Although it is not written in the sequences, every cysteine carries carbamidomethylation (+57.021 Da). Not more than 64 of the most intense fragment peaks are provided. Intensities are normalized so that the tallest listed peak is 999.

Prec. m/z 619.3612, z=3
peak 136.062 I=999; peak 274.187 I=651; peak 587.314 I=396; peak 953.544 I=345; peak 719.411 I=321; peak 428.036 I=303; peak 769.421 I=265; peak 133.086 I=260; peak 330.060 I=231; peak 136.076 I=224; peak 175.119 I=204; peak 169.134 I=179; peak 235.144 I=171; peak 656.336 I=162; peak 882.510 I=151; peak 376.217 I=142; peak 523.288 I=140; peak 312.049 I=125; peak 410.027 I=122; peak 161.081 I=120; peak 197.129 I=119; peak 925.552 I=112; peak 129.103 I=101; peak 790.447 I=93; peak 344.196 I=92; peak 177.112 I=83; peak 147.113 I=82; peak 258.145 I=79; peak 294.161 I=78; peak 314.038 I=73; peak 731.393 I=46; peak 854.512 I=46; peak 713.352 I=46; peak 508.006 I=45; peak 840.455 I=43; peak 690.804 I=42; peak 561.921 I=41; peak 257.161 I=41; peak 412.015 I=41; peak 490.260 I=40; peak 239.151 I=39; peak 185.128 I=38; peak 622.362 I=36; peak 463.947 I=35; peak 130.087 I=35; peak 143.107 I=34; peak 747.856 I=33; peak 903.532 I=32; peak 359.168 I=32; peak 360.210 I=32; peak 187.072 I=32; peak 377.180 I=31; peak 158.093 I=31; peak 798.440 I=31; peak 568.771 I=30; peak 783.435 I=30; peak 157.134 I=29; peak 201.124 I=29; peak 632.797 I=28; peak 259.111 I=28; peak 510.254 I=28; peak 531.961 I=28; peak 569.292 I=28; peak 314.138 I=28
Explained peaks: y1-H2O+ = 129.103; y1-NH3+ = 130.087; y1+ = 147.113; y2-H2O+ = 257.161; y2-NH3+ = 258.145; int PVF = 344.196; y6++ = 360.210; y3+ = 376.217; int FTQ = 377.180; y4+ = 523.288; y5+ = 622.362; b5+ = 656.336; y6+ = 719.411; b6+ = 769.421; y7+ = 790.447; a7+ = 854.512; b7+ = 882.510; y8+ = 903.532; a8+ = 925.552; b8+ = 953.544
Hits:
1. QLREELLAIAPVFTQK 98%
Mods: none | Chemical formula: C85H142N22O24 | Calculated mass: 1855.0567 Da | Neutral mass: 1855.062 Da | Stretches of unproven order: Q1-E5, T14-Q15

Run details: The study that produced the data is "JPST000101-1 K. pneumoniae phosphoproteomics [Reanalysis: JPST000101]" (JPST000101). Sample from Klebsiella pneumoniae. Phosphoproteomics of bacteria using a phosphopeptide enrichment protocol designed to identify over 1000 phosphopeptides from a single bacterial sample, used to define serine/threonine phosphorylation motifs. Conditions of this sample: extract: phosphopeptide enrichment. Proteolysis was carried out with trypsin. Tandem mass spectra were obtained on TripleTOF 5600.